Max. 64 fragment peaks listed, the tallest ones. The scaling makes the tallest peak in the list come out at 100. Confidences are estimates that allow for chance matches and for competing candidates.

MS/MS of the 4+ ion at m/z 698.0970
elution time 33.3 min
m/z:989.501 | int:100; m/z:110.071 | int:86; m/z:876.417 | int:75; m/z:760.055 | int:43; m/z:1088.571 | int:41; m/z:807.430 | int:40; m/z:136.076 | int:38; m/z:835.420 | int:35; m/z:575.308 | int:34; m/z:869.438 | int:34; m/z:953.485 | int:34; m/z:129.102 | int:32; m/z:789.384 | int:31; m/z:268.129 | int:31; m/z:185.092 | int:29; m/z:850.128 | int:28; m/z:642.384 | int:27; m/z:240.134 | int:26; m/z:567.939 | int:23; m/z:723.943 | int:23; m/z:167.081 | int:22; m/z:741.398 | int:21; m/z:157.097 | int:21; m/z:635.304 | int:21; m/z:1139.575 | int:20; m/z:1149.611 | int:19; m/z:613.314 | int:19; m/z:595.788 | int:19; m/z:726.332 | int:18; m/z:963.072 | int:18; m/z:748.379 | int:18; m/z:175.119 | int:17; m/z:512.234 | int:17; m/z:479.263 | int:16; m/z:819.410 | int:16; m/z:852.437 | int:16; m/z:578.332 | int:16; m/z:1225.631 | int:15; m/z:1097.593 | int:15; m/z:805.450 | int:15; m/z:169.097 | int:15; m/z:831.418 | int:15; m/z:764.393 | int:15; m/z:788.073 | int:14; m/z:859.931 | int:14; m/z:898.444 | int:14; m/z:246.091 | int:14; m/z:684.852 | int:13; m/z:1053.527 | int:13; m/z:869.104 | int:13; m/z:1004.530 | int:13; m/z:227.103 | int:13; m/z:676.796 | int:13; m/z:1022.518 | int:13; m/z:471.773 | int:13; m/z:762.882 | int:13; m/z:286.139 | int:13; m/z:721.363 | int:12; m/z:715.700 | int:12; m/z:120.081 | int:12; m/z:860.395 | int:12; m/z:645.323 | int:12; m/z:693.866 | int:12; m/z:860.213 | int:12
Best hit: PSTPEPHEQWYVLHVLSGQENSVR (almost certain, 99%)
Calculated monoisotopic mass: 2788.3569 Da | Precursor error: +0.7 ppm | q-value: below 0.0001 | From protein: Transcription termination/antitermination protein NusG (nusG, B2UQY7) | Protein positions: 2-25 | Neutral mass: 2788.359 Da
Peaks accounted for: imm(H) = 110.071 | imm(Y) = 136.076 | a2 = 157.097 | b2-H2O = 167.081 | y1 = 175.119 | b2 = 185.092 | internal PE = 227.103 | b3-H2O = 268.129 | b3 = 286.139 | b5 = 512.234 | b14+++ = 567.939 | y11++ = 613.314 | b11++ = 676.796 | b12++ = 726.332 | y19+++ = 760.055 | y7 = 789.384 | y21+++ = 835.420 | y22+++ = 869.104 | y22+++ 13C = 869.438 | y8 = 876.417 | y9 = 989.501 | y17++ = 1022.518 | y10 = 1088.571 | y19++ = 1139.575 | y11 = 1225.631

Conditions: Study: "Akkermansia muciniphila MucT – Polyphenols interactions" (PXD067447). Organism(s): Akkermansia muciniphila ATCC BAA-835. Experimental condition: strain: MucT (ATCC BAA-835); material: cells; medium: basal medium; treatment: vehicle control; time: 12 h. Digestion of the proteins employed trypsin. Setup: Orbitrap Exploris 480, HCD.